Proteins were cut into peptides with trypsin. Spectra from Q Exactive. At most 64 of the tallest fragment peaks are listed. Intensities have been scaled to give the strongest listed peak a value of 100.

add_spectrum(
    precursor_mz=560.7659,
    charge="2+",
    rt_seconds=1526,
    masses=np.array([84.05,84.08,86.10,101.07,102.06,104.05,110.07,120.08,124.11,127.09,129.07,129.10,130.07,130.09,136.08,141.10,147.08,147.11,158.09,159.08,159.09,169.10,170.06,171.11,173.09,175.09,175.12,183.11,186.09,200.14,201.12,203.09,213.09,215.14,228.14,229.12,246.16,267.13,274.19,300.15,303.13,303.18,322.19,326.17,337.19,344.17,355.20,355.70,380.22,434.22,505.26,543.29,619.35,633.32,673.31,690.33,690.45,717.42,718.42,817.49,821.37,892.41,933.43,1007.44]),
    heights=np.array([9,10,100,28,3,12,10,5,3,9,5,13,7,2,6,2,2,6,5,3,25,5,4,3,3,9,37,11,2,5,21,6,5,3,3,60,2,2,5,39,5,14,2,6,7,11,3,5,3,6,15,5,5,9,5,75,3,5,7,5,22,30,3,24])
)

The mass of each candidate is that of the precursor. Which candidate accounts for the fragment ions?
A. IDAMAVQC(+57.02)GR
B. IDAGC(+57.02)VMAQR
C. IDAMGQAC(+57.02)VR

Answer: C
Matched b and y fragment ions: 7 for A, 8 for B and 11 for C.

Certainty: 99%
Peaks accounted for: y(1) = 175.12 | y(2) = 274.19 | y(3) = 434.22 | y(4) = 505.26 | y(5) = 633.32 | y(6) = 690.33 | y(7) = 821.37 | y(8) = 892.41 | y(9) = 1007.44 | b(2) = 229.12 | b(3) = 300.15 | y(1)-NH3 = 158.09 | y(6)-NH3 = 673.31 | a(2) = 201.12 | AM-CO internal = 175.09 | GQ internal = 186.09 | AM internal = 203.09 | immonium Q-NH3 = 84.05 | immonium L/I = 86.10 | immonium Q = 101.07 | immonium M = 104.05